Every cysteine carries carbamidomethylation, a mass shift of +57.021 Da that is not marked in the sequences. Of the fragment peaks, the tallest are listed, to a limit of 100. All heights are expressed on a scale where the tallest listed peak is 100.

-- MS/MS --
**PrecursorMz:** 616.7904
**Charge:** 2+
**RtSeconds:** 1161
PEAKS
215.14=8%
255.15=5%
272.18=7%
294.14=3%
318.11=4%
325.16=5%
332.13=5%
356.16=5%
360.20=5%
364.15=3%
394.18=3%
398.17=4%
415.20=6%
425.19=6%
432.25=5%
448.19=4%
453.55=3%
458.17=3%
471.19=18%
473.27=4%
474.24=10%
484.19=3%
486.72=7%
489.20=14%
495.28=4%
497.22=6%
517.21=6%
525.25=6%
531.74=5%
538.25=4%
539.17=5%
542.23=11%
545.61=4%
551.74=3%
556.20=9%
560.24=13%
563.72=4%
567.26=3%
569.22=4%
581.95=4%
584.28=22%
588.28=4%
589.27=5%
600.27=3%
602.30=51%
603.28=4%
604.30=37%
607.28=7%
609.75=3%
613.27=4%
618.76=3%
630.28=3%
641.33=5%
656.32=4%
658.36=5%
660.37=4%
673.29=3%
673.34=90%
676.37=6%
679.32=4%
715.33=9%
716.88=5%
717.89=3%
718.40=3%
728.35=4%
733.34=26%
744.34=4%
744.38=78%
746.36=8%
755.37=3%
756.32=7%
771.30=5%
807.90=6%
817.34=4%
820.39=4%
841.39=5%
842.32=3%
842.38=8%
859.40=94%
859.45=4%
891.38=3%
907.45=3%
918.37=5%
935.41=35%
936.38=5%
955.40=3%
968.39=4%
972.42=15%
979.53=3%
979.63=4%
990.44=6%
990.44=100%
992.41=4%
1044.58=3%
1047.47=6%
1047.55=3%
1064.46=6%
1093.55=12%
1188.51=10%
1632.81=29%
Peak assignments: y(3)+ +QGR (360.20), y(4)+ +N (474.24), y(5)+ +Q (602.30), y(6)+ +A (673.34), y(7)+ +A (744.38), y(8)+ +D (859.40), y(9)+ +M (990.44), b(4)+ (489.20), b(5)+ +A (560.24), y(6)-NH3+ (656.32), y(8)-H2O+ (841.39), y(8)-NH3+ (842.38), y(9)-H2O++ (486.72), b(3)-H2O+ (356.16), b(4)-H2O+ (471.19), b(5)-H2O+ (542.23), b(6)-H2O+ (613.27), a(2)+ (215.14), MDA internal (318.11)
Best hit: EIMDAAQNQGR
Certainty: confident
Competing matches: nothing close
Mass error: +3.8 ppm | Bond coverage: 7 of 10 | Neutral mass: 1231.566 Da | Order not fixed by the main ion series: E1-I2, Q9-R11

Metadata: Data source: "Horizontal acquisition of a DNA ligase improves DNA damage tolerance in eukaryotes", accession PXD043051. Sample organism: Adineta vaga. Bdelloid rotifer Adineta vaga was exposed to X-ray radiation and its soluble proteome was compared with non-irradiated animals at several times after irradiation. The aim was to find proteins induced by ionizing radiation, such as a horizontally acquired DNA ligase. Sample conditions: material: whole animal soluble protein extract. The digesting enzyme was trypsin. Mass spectrometer used: timsTOF Pro.